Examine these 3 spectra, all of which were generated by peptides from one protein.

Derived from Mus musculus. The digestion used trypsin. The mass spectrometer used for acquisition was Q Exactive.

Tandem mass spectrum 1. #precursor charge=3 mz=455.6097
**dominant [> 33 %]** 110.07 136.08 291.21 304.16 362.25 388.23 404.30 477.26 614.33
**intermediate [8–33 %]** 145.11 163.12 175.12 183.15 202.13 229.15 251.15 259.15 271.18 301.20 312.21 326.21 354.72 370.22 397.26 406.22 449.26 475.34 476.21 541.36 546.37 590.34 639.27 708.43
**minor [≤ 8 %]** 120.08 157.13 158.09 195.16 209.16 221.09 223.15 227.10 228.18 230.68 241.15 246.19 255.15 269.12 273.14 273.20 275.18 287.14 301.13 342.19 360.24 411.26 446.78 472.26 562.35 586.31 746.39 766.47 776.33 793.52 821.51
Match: [+144.1021]-GVSPEPIHLK[+144.1021] (prob. 99%)
Ions assigned:
imm(H): 110.07
y1: 291.21
y2: 404.30
b5: 614.33
b3: 388.23
y3: 541.36
y3++: 271.18
b3-H2O: 370.22
intact tag: 145.11
b2: 301.20
internal IH: 251.15
b1: 202.13
internal IH-CO: 223.15
internal PE: 227.10
a2: 273.20
b8-H2O++: 472.26
a3: 360.24

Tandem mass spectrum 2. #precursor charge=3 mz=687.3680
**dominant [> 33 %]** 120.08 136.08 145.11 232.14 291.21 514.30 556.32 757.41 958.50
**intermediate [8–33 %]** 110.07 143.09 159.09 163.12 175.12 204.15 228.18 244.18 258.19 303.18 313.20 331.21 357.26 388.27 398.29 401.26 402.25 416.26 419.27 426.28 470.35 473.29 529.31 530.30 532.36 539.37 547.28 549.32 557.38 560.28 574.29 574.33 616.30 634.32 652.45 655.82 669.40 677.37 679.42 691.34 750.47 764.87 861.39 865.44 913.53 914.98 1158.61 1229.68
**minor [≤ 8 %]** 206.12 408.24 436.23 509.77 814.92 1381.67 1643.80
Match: [+144.1021]-SVTDSIRDEYAFLQK[+144.1021] (prob. 99%)
Ions assigned:
y1: 291.21
intact tag: 145.11
imm(Y): 136.08
y11++: 757.41
imm(F): 120.08
b1: 232.14
b4: 547.28
y2-NH3: 402.25
b11++: 691.34
y2: 419.27
y3: 532.36
y4: 679.42
a1: 204.15
b12++: 764.87
b9++: 574.29
y14++: 914.98
y2-H2O: 401.26
y5: 750.47
y13++: 865.44
b10++: 655.82
b5: 634.32
b2: 331.21
y6: 913.53
b5-H2O: 616.30
b2-H2O: 313.20
y12++: 814.92
b8++: 509.77
b11: 1381.67

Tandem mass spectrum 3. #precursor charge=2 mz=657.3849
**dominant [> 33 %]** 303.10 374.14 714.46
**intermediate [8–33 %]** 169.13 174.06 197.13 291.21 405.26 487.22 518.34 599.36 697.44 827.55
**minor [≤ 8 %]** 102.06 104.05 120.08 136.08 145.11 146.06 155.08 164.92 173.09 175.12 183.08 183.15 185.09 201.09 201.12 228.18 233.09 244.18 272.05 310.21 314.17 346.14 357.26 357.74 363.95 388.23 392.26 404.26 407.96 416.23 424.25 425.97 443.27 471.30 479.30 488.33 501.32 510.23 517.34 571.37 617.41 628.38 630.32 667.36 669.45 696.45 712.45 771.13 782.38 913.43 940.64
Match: [+42.0106]-MEALIPVINK[+144.1021] (prob. 99%)
Ions assigned:
b3: 374.14
y5: 714.46
b2: 303.10
y3: 518.34
y2: 405.26
b1: 174.06
y1: 291.21
internal PV: 197.13
b4: 487.22
y6: 827.55
y5-NH3: 697.44
internal PV-CO: 169.13
a1: 146.06
y4: 617.41
intact tag: 145.11
internal EA: 201.09
y2-NH3: 388.23
internal IPV: 310.21
imm(E): 102.06
y5++: 357.74
a3: 346.14
internal EAL: 314.17
imm(M): 104.05
internal EA-H2O: 183.08
internal EA-CO: 173.09
internal PVIN: 424.25
y7: 940.64
y3-NH3: 501.32

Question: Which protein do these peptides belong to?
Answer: Dynamin-1-like protein (Dnm1l, Q8K1M6).

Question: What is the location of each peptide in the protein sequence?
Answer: MEALIPVINK (1-10), GVSPEPIHLK (124-133), SVTDSIRDEYAFLQK (257-271).

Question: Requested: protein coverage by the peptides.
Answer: The coverage comes to 35 of 736 residues, or 5%.